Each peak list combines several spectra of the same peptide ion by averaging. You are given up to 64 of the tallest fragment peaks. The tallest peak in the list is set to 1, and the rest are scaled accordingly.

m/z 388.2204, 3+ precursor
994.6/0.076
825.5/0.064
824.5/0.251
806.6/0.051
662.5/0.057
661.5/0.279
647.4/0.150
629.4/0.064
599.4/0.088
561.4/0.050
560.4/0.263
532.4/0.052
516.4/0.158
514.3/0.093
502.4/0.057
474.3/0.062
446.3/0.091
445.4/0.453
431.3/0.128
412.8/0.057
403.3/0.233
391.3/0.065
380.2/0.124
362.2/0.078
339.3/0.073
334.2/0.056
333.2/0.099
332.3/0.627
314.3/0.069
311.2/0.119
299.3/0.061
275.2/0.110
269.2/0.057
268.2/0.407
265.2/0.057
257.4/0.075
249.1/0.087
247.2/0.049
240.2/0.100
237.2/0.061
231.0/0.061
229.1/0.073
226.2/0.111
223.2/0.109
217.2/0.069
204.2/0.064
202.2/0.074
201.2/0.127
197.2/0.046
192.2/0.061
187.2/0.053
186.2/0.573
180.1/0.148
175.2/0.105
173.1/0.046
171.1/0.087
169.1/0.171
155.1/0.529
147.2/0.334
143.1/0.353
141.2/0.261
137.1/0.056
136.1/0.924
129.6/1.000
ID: APGLYTDIGKK
Match probability: 99%
PTMs: none
Molecular formula: C53H87N13O16
Calculated mass: 1161.6394 Da
Intensity explained: 43%
Bond coverage: 9 of 10
Stretches of unproven order: A1-P2
Ion assignments: Y immonium (136.1), y3 (332.3), y4 (445.4), y1 (147.2), y6 (661.5), y5 (560.4), a2 (141.2), y7 (824.5), b2 (169.1), a4 (311.2), b3 (226.2), y2 (275.2), y4(2+) (223.2), y4+i (446.3), y9 (994.6), b4 (339.3), y3-18 (314.3), y7+i (825.5), b5 (502.4), y6+i (662.5), y7(2+) (412.8), y5+i (561.4)

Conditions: The sample analysed here came from Zea mays. The fragments were produced by HCD. MS2 resolution: low (0.5 m/z tolerance).